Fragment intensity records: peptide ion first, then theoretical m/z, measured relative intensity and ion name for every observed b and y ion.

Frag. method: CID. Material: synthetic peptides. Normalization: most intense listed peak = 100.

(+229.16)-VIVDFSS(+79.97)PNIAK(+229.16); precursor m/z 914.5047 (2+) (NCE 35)
329.239 10 b1
376.276 26 y1
442.323 13 b2
447.313 16 y2
513.265 1 y7++
541.391 16 b3
560.397 7 y3
586.799 2 y8++
644.313 2 y9++
656.418 46 b4
674.440 3 y4
693.847 1 y10++
771.493 100 y5
803.486 18 b5
890.518 11 b6
938.491 3 y6
1025.523 6 y7
1057.517 5 b7
1154.570 2 b8
1172.591 21 y8
1268.613 2 b9
1287.618 9 y9
1381.697 7 b10
1386.687 4 y10
1452.734 10 b11
1499.771 4 y11

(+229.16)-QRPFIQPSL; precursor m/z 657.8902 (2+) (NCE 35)
219.134 7 y2
316.187 28 y3
358.229 12 b1
379.729 5 b4++
436.271 8 b5++
444.245 7 y4
479.279 2 y8++
500.301 68 b6++
514.330 13 b2
548.827 23 b7++
557.329 10 y5
592.343 100 b8++
611.383 8 b3
758.451 5 b4
801.451 10 y7
871.535 27 b5
957.552 13 y8
999.594 90 b6

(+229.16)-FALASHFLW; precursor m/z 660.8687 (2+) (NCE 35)
318.181 2 y2
428.748 48 b6++
465.250 1 y3
502.282 100 b7++
558.824 88 b8++
561.360 3 b3
602.309 2 y4
632.397 7 b4
689.341 1 y5
719.429 11 b5
856.488 8 b6
1003.556 4 b7

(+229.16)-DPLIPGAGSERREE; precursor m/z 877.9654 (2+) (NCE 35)
345.197 5 b1
544.260 3 y10++
555.334 1 b3
589.305 2 y4
668.418 3 b4
705.870 100 y13++
739.917 2 b12++
804.439 4 b13++
805.380 3 y6
822.492 1 b6
1087.513 3 y10
1166.625 1 b10
1410.734 5 y13

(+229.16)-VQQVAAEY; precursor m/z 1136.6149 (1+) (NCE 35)
329.239 3 b1
457.297 14 b2
585.356 38 b3
684.424 49 b4
755.461 56 b5
808.384 2 y7
826.498 55 b6
955.541 100 b7

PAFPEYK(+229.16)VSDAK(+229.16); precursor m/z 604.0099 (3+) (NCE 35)
316.166 15 b3
374.724 3 y5++
376.276 4 y1
413.218 1 b4
447.313 13 y2
531.795 12 b7++
542.261 4 b5
553.353 9 y6++
562.340 9 y3
581.329 22 b8++
624.845 4 b9++
634.884 8 y7++
649.372 17 y4
682.358 8 b10++
699.406 6 y8++
705.324 2 b6
717.877 2 b11++
747.932 94 y9++
748.440 100 y5
821.466 29 y10++
856.985 6 y11++

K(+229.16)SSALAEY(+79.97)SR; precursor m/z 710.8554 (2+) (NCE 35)
262.151 6 y2
358.729 14 b5++
394.247 3 b6++
409.676 2 y6++
445.297 71 b2
458.769 9 b7++
488.710 5 y8++
505.181 85 y3
532.329 14 b3
580.284 5 b8++
603.366 48 b4
623.800 10 b9++
634.223 28 y4
705.260 14 y5
716.450 37 b5
787.488 65 b6
818.344 34 y6
889.382 39 y7
916.530 100 b7
976.414 84 y8
1063.446 12 y9
1159.560 14 b8
1246.592 32 b9

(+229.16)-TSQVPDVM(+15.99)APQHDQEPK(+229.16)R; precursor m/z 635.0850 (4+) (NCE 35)
315.218 5 y3++
418.250 1 b2
443.769 21 y5++
455.247 19 y9+++
478.927 7 y10+++
501.283 6 y6++
527.938 12 y11+++
546.308 26 b3
560.961 58 y12+++
569.812 12 y7++
599.303 4 y13+++
629.430 2 y3
645.377 54 b4
664.677 4 y15+++
682.368 100 y9++
717.886 25 y10++
736.374 2 y17+++
758.472 1 y4
768.888 1 b12++
788.407 3 b17+++
791.404 36 y11++
826.401 11 b13++
840.938 8 y12++
857.457 20 b6
886.531 2 y5
898.452 5 y13++
946.978 28 y14++
954.952 3 b15++
956.525 5 b7
1103.560 2 b8
1174.598 3 b9

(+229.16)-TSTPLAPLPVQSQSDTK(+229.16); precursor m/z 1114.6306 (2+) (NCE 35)
331.218 2 b1
376.276 3 y1
418.250 7 b2
477.323 27 y2
519.298 28 b3
592.350 3 y3
609.830 4 y9++
679.382 6 y4
714.898 4 y11++
729.434 42 b5
750.417 2 y12++
800.472 66 b6
807.441 4 y5
855.485 5 y14++
894.473 13 y6
897.524 5 b7
1010.608 32 b8
1022.532 9 y7
1121.600 1 y8
1206.729 7 b10
1218.653 61 y9
1331.737 4 y10
1334.788 6 b11
1421.820 2 b12
1428.790 100 y11
1499.827 26 y12
1549.879 3 b13
1612.911 2 y13
1636.911 2 b14
1709.964 36 y14
1751.938 20 b15
1811.011 3 y15
1852.985 2 b16
1898.043 3 y16

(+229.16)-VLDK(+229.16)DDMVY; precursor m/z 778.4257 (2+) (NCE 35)
329.239 5 b1
442.323 3 b2
457.807 2 b4++
515.321 29 b5++
557.350 21 b3
572.834 100 b6++
638.355 31 b7++
687.889 60 b8++
999.502 17 y6
1114.529 4 y7
1227.613 6 y8

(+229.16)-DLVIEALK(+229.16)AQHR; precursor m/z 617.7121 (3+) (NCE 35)
175.119 9 y1
312.178 9 y2
345.197 59 b1
434.769 18 y5++
440.236 9 y3
458.281 32 b2
491.311 9 y6++
511.274 68 y4
526.830 62 y7++
557.350 53 b3
591.351 35 y8++
647.893 18 y9++
670.434 65 b4
697.427 32 y10++
706.450 50 b9++
753.970 41 y11++
770.479 71 b10++
799.476 50 b5
839.009 100 b11++
868.531 12 y5
870.513 24 b6
981.616 3 y6
983.597 12 b7
1052.653 6 y7
1181.695 3 y8
1539.951 3 b10

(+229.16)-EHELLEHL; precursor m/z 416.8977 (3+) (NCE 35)
132.102 7 y1
248.639 27 b2++
256.147 4 y4++
269.161 12 y2
312.689 10 y5++
313.161 68 b3++
359.213 19 b1
369.703 45 b4++
377.211 11 y6++
398.203 36 y3
426.245 5 b5++
445.740 2 y7++
490.766 31 b6++
496.272 41 b2
511.287 100 y4
559.296 65 b7++
624.372 28 y5
625.314 13 b3
738.398 3 b4
753.414 9 y6
851.482 1 b5
980.525 7 b6

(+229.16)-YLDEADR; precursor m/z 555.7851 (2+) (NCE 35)
175.119 17 y1
361.183 17 y3
393.234 9 b1
490.226 71 y4
506.318 10 b2
605.253 4 y5
621.345 100 b3
718.337 11 y6
750.387 31 b4
821.424 12 b5
936.451 65 b6